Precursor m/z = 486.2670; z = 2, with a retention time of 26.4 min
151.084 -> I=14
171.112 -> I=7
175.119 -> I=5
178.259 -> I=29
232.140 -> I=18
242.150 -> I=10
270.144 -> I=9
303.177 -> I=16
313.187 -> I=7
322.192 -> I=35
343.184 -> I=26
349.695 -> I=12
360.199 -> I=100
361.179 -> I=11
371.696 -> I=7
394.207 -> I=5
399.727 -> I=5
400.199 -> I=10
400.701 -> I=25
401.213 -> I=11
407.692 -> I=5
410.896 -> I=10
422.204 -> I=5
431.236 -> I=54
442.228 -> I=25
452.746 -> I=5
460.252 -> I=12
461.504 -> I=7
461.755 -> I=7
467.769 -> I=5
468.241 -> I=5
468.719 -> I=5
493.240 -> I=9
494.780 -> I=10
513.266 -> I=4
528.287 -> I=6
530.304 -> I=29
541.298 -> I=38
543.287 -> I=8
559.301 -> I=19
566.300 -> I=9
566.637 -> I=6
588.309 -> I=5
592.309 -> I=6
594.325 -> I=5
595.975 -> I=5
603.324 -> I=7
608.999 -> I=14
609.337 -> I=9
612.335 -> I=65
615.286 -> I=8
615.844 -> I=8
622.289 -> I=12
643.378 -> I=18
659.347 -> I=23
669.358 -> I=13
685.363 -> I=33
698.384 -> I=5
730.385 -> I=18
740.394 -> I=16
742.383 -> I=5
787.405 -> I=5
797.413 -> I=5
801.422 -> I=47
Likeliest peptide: AGLEAGLQGR
Estimated probability: 75%
Other contenders: AGLAEGLQGR, 10%; AVAAAGAAGGKGA, 5%
Peak assignments for the first candidate: y1+ = 175.119; y2+ = 232.140; y3+ = 360.199; y5+ = 530.304; y7+ = 730.385; b3+ = 242.150; b5+ = 442.228; b7+ = 612.335; b8+ = 740.394; b9+ = 797.413; b7-H2O+ = 594.325

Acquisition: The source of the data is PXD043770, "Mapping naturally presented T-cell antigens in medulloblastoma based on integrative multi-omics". Sample source (organism): Homo sapiens. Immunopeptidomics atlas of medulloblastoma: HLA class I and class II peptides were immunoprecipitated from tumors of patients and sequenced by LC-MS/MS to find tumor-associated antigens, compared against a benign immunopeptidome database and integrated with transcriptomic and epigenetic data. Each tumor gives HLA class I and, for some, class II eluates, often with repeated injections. No protease was used to prepare these peptides. For these measurements the instrument was Orbitrap Fusion Lumos and fragmentation was done by CID.